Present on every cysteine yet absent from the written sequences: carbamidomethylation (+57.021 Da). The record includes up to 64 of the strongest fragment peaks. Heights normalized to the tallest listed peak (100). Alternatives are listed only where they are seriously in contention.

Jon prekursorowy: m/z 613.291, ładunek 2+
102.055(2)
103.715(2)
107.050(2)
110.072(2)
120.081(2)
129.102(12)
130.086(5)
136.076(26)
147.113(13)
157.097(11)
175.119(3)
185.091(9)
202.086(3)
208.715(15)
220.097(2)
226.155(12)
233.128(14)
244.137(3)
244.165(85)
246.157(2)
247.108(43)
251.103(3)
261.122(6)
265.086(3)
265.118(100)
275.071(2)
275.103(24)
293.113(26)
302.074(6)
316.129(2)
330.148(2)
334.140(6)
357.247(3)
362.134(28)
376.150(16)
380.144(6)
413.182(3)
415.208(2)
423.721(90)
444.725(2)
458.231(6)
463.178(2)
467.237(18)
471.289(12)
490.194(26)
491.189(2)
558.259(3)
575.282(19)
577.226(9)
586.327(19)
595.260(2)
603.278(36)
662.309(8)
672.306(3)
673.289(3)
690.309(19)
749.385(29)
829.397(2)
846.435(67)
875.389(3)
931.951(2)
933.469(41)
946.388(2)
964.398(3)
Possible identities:
- EYSPYDNIPK, probability 99%
Calculated mass: 1224.5663 Da | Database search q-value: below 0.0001
Explained peaks:
- 147.113: y1 +K
- 244.165: y2 +P
- 357.247: y3 +I
- 471.289: y4 +N
- 749.385: y6 +YD
- 846.435: y7 +P
- 423.721: y7^2
- 933.469: y8 +S
- 467.237: y8^2
- 293.113: b2 +EY
- 380.144: b3 +S
- 129.102: y1-H2O
- 130.086: y1-NH3
- 226.155: y2-H2O
- 415.208: y7-NH3^2
- 458.231: y8-H2O^2
- 275.103: b2-H2O
- 362.134: b3-H2O
- 964.398: b8-H2O
- 102.055: a1
- 265.118: a2
- 157.097: SP-CO internal
- 185.091: SP internal
- 233.128: PY-CO internal
- 251.103: YS internal
- 261.122: PY internal
- 376.150: PYD internal
- 490.194: PYDN internal
- 603.278: PYDNI internal
- 136.076: imm Y

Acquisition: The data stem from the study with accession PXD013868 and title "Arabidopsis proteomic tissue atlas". Origin (species): Arabidopsis thaliana. Atlas of the proteome and phosphoproteome of 30 tissues of Arabidopsis thaliana Col-0, with protein complex profiling by size-exclusion chromatography in leaf, flower and root, and a seed protein chase experiment with cycloheximide or MG132 over 8 to 24 h. Each sample was deeply fractionated offline, so runs are fractions of samples. Experimental condition: strain: Columbia-0; genotype: wild type. Enzyme: trypsin. The peptide ions were fragmented by HCD; the mass spectrometer was Q Exactive HF.